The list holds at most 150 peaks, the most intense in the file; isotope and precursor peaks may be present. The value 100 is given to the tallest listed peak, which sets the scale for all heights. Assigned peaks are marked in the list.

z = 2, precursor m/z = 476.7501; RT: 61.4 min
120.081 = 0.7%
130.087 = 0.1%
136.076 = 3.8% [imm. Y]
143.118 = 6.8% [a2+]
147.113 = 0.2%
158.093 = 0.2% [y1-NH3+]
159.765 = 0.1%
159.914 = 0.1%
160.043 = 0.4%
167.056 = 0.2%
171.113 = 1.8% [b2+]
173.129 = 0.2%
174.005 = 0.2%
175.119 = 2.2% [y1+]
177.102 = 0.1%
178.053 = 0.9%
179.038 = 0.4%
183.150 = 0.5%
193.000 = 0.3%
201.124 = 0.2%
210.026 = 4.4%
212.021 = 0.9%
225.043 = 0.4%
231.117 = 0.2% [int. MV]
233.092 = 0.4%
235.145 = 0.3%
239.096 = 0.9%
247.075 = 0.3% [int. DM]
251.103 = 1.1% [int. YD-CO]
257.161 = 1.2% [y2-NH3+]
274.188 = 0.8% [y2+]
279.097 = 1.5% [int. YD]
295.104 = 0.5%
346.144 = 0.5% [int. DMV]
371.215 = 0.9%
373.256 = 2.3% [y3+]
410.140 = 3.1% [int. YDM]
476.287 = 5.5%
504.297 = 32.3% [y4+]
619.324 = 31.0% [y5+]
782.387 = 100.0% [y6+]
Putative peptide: AVYDMVVR, probability 99%
Modified residues: none
Molecular formula: C42H69N11O12S
Mass error: +0.9 ppm
Matched intensity: 91%
From protein: Laminin subunit beta-1 (LAMB1, P07942)
Residues: 261-268
Termini: one end was not made by the enzyme

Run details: The sample analysed here came from Homo sapiens. Recorded for this sample: clinical group: ovarian cancer metastasis; extract: ECM enrichment, urea solubilization, trypsin digest. Proteolytic enzyme: trypsin. Acquired on Q Exactive.